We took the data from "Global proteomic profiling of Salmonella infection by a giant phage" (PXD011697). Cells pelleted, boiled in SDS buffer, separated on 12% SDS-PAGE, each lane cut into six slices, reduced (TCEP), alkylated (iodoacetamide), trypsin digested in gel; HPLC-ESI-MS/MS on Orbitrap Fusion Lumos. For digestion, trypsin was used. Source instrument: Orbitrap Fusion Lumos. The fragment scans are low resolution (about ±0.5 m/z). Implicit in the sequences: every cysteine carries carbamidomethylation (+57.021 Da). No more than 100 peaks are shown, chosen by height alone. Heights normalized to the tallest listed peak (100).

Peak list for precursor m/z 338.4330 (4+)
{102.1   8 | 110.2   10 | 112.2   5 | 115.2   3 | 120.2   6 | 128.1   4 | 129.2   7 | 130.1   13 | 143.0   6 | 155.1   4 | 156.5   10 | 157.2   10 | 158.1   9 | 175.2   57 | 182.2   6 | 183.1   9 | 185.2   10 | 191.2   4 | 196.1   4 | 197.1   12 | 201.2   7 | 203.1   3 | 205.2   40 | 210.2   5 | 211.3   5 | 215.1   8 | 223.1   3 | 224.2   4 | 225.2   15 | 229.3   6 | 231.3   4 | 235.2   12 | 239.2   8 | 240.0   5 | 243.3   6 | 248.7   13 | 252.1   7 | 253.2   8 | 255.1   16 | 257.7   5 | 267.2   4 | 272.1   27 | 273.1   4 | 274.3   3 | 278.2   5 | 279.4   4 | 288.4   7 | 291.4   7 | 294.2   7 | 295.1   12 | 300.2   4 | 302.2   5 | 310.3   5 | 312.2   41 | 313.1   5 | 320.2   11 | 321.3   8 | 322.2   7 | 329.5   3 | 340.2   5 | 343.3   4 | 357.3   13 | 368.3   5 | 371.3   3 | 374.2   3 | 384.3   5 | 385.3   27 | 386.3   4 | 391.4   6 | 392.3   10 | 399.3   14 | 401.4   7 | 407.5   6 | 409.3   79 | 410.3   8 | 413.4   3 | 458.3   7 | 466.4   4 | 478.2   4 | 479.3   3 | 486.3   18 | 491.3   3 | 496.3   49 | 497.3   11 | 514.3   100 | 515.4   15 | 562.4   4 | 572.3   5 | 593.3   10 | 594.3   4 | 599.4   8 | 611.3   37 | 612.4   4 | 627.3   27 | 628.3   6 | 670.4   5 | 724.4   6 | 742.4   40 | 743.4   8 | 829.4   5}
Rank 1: IDRIEIDSPHR
Match probability: 98%
PTMs: none
Calculated monoisotopic mass: 1349.7052 Da
Precursor mass error: -1.7 ppm
Explained intensity: 40%
Cleavages seen: 7 of 10
Order taken from the database: I1-R3, I4-E5
Annotation:
  409.3 y3
  175.2 y1
  496.3 y4
  312.2 y2
  611.3 y5
  385.3 b3
  627.3 b5
  357.3 a3
  248.7 y4++
  295.1 y2-NH3
  497.3 y4 isotope
  110.2 imm H
  392.3 y3-NH3
  157.2 y1-H2O
  593.3 y5-H2O
  410.3 y3 isotope
  294.2 y2-H2O
  201.2 a2
  628.3 b5 isotope
  724.4 y6
  368.3 b3-NH3
  612.4 y5 isotope
  478.2 y4-H2O
  386.3 b3 isotope